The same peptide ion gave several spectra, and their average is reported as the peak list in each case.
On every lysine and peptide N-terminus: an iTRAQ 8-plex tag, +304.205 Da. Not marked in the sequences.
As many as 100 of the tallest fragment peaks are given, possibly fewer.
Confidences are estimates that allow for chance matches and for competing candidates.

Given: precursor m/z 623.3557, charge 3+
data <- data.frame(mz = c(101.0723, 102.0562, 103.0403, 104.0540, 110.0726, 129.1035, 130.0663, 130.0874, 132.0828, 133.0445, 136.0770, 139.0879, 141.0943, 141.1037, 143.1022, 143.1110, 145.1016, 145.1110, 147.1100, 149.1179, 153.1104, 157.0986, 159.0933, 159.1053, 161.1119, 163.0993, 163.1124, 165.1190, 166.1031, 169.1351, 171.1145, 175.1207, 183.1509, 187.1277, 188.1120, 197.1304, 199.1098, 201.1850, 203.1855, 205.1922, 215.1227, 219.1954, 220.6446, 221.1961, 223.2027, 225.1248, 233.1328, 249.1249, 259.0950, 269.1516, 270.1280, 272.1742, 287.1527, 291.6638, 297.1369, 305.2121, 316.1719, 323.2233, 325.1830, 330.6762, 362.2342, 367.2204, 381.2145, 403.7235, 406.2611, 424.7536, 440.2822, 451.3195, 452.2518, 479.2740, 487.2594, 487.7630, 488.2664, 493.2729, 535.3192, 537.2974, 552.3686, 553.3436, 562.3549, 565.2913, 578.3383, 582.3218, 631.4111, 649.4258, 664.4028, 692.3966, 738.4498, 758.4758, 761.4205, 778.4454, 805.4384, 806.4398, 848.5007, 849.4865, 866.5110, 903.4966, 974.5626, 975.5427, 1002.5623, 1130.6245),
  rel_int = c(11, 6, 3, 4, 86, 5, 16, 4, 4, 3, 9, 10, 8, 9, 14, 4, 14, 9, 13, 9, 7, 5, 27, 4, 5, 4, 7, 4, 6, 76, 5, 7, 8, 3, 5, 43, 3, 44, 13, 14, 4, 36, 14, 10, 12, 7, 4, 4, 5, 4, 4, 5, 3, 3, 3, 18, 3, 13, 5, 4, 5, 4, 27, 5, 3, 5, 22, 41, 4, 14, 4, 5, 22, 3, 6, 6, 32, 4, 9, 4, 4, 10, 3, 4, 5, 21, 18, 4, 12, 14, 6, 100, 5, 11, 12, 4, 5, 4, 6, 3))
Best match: Q[Gln->pyro-Glu]LYNPVQWTK
Match confidence: 0.99
Modifications: cyclisation to pyroglutamate on Q1 | Chemical formula: C74[13C]14H134N20[15N]2O22 | Bonds covered: 7 of 9 | Source protein: Malonyl CoA-acyl carrier protein transacylase (fabD, P0AAI9) | Species: Escherichia coli | Order taken from the database: Q1-Y3
Annotated peaks:
imm. Q: 101.0723
imm. Y: 136.0770
imm. W: 159.0933
intact tag: 305.2121
y4-H2O++: 424.7536
y1: 451.3195
y2: 552.3686
a3: 664.4028
b3: 692.3966
y3: 738.4498
a4: 778.4454
b4: 806.4398
y4-H2O: 848.5007
y4-NH3: 849.4865
y4: 866.5110
b5: 903.4966
a6: 974.5626
b6: 1002.5623
b7: 1130.6245

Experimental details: Organism: Escherichia coli. Fragmentation method: HCD.